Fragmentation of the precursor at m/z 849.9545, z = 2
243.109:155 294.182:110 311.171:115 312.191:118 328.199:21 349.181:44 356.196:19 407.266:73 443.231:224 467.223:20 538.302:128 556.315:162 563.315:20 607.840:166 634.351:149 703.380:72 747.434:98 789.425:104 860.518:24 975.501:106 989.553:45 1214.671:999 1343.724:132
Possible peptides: {"ANGLEPQELIATISSR": 0.99}
Modified residues: none
Theoretical neutral mass: 1697.8948 Da
Bonds covered: 9 of 15
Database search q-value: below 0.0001
Measured neutral mass: 1697.894 Da
Residues whose order the peaks leave open: A1-G3, P6-Q7, T12-I13, S14-R16
Identified fragments: 243.109 b3+ | 328.199 a4+ | 349.181 y3+ | 356.196 b4+ | 467.223 b5-H2O+ | 563.315 y5+ | 607.840 y11++ | 634.351 y6+ | 747.434 y7+ | 860.518 y8+ | 989.553 y9+ | 1214.671 y11+ | 1343.724 y12+

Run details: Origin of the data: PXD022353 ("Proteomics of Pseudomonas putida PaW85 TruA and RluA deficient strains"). Origin (species): Pseudomonas putida KT2440. Recorded for this sample: strain: PaW85 (KT2440 isogenic); material: whole cells; genotype: rluA deletion; medium: M9 glucose + casamino acids; time: mid-log phase. enzyme=trypsin. Data were collected on LTQ Orbitrap XL.